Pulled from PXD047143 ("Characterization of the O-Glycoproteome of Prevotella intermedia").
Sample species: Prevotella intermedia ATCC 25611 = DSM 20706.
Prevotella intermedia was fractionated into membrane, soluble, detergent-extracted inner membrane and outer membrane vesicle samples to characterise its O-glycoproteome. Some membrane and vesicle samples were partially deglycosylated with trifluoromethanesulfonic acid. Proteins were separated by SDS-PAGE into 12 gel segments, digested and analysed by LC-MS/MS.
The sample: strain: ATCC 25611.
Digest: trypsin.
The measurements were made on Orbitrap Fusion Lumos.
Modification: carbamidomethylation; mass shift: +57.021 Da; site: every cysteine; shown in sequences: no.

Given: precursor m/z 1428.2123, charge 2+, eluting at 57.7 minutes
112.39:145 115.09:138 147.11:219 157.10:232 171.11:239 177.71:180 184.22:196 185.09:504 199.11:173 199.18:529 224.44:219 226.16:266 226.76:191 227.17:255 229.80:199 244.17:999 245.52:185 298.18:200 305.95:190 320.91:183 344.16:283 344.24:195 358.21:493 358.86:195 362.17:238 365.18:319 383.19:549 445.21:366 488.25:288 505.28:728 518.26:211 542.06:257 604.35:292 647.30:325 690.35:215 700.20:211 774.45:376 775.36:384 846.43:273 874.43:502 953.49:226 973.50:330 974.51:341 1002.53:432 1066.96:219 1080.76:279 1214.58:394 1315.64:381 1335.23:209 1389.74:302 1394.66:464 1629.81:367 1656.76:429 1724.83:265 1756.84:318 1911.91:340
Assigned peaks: 244.17 is y2, 505.28 is y4, 383.19 is internal PSPT, 199.18 is a2, 358.21 is y3, 1394.66 is y13, 1002.53 is y10, 1656.76 is y15, 1214.58 is y23-NH3^2, 774.45 is y7, 1911.91 is y18, 647.30 is internal PSPTYT, 604.35 is y5, 488.25 is y4-NH3, 344.16 is internal PTY-H2O, 226.16 is y2-H2O, 227.17 is b2, 362.17 is internal PTY, 147.11 is y1, 298.18 is internal IPS
Proposed peptide: LIPSPTYTAGVVFDSSW[Dioxidation]GGNGLVFNPK
Reliability: tentative, 40%
Precursor neutral mass: 2854.410 Da